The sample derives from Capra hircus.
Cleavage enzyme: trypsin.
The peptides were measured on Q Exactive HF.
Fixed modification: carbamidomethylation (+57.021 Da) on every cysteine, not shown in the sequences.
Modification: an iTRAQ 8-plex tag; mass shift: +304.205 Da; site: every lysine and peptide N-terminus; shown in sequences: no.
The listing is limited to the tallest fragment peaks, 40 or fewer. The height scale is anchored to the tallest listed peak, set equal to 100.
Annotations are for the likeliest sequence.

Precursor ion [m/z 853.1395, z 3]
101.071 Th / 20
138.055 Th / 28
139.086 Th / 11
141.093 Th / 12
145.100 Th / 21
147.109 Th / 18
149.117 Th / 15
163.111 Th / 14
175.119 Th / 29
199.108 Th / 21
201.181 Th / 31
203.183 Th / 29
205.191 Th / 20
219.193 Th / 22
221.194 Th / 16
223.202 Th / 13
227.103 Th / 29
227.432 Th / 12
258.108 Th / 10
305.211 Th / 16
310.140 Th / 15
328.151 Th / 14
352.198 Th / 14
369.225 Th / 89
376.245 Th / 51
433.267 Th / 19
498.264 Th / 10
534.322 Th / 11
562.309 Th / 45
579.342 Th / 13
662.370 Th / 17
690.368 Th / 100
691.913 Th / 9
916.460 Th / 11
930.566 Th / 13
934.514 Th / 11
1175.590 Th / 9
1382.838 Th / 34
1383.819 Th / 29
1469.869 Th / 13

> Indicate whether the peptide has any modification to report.
Modifications to report: none.

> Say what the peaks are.
y1 +R at 175.119 | y3 +PP at 369.225 | y4 +E at 498.264 | y5 +K at 930.566 | y9 at 1382.838 | y9^2+ at 691.913 | y10 +S at 1469.869 | y14^2+ at 934.514 | b1 +A at 376.245 | b2 +G at 433.267 | b3 +E at 562.309 | b4 +Q at 690.368 | b6 +PE at 916.460 | b9 +TAS at 1175.590 | y3-NH3 at 352.198 | a3 at 534.322 | a4 at 662.370 | PE-CO internal at 199.108 | PE internal at 227.103 | EQ internal at 258.108 | PET-H2O internal at 310.140 | PET internal at 328.151 | imm Q at 101.071 | cleaved tag at 305.211

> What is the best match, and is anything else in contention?
AGEQPETASPELLKEPPR
Chance of being right: 99%
Also possible: none close

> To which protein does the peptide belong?
Nuclear mitotic apparatus protein 1 (NUMA1, A0A452DV52), residues 925 to 942; the same sequence is also encoded elsewhere (other genes: 6).